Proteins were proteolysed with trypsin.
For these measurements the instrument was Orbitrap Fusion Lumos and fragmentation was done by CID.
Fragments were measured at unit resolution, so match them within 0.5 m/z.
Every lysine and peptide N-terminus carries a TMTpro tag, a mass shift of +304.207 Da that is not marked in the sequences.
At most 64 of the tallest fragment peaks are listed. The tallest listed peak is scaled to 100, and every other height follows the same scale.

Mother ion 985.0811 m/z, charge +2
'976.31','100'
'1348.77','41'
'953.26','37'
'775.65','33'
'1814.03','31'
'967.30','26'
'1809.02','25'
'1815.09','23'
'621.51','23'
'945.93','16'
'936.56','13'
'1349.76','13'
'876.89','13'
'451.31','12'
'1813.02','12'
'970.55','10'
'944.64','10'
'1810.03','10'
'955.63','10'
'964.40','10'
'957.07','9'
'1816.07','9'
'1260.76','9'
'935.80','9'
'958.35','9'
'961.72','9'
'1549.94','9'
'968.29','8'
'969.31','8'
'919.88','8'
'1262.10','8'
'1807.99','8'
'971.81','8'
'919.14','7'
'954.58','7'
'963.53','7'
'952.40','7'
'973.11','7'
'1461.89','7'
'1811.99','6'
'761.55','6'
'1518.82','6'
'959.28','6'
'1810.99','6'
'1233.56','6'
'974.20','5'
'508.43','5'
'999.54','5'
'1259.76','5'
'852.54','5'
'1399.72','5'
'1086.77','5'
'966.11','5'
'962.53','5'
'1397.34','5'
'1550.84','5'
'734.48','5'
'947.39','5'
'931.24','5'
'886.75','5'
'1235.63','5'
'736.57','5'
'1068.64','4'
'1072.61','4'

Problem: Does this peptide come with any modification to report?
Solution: Nope.

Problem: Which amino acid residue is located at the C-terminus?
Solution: Lysine, K.

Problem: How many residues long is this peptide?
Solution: The peptide is 9 residues long.

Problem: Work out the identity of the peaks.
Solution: 451.31 is y1 +K; 508.43 is y2 +G; 621.51 is y3 +L; 736.57 is y4 +D; 970.55 is y6 +SF; 1549.94 is y8 +KF; 775.65 is y8++; 852.54 is b2 +DK; 999.54 is b3 +F; 1086.77 is b4 +S; 1233.56 is b5 +F; 1348.77 is b6 +D; 1461.89 is b7 +L; 1518.82 is b8 +G; 1068.64 is b4-H2O; 971.81 is a3; 976.31 is parent-H2O++; 1349.76 is b6 isotope; 1550.84 is y8 isotope

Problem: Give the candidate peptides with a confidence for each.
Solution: DKFSFDLGK
Chance of being right: 99%

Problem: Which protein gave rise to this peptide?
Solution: Peptidyl-prolyl cis-trans isomerase FKBP4 (FKBP4, Q02790), residues 75 to 83.